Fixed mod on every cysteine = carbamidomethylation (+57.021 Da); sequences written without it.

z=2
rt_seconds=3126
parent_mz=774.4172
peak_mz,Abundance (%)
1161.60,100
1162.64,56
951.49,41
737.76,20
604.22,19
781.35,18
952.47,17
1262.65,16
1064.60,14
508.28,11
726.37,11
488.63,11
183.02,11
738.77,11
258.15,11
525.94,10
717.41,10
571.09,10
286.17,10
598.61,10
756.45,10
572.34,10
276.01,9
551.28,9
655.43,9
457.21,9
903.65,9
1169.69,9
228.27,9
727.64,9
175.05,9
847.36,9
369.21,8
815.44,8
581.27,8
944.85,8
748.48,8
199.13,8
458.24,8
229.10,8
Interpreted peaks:
175.05,y1 +R
508.28,y4 +YLG
781.35,y6 +CL
951.49,y8 +GL
1064.60,y9 +L
1161.60,y10 +P
581.27,y10^2
1262.65,y11 +T
286.17,b3 +DGL
369.21,b4-H2O
258.15,a3
952.47,y8 13C
1162.64,y10 13C
Matches:
* DGLTPLGLCLYLGR (0.99)
Modifications: only the fixed ones | Calculated mass: 1546.8177 Da | Mass error: +1.4 ppm | Matched intensity: 54% | Cleavages seen: 7 of 13 | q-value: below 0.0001 | Measured neutral mass: 1546.820 Da | Residues the ladder does not order: D1-L3, G7-L8, C9-L10, Y11-G13

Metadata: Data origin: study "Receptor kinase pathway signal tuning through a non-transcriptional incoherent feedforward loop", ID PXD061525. The material is from Arabidopsis thaliana. Recorded for this sample: treatment: CLE45 peptide; material: roots; dose: 20 nM; time: 3 h treatment; extract: anti-GFP immunoprecipitate, gel lane 15-250 kDa. Digestion protease: trypsin. The data come from Orbitrap Fusion. Low-resolution MS/MS; allow 0.5 m/z on fragment masses.